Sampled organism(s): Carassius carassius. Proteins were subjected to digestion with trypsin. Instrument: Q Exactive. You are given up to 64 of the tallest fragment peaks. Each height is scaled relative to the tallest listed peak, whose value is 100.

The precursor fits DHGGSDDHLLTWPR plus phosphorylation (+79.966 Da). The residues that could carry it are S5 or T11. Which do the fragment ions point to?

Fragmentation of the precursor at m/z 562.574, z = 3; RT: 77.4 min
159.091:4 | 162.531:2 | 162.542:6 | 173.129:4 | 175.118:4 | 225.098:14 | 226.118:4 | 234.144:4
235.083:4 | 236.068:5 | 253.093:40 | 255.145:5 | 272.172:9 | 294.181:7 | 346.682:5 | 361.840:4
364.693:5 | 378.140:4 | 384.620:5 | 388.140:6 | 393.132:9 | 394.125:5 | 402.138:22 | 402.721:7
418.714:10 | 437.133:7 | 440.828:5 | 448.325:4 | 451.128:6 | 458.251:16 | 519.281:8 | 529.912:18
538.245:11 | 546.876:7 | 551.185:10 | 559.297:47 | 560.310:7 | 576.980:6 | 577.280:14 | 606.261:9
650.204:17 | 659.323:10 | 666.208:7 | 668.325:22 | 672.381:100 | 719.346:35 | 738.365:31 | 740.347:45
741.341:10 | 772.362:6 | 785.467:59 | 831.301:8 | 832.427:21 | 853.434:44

S5 accounts for y4 at 559.297, y5 at 672.381 and y6 at 785.467, which T11 cannot do. The location is S5: DHGGS[Phospho]DDHLLTWPR.

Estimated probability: 0.99
Fragment matches: y5 672.38, y6 785.47, y4 559.30, b2 253.09, y12-H3PO4++ 668.33, b8-H3PO4++ 402.14, parent-H3PO4+++ 529.91, y3 458.25, a2 225.10, b6-H3PO4 551.19, y2 272.17, y8++ 519.28, b7-H3PO4 666.21, b8++ 451.13, y2-NH3 255.15, immonium W 159.09, b2-H2O 235.08, y1 175.12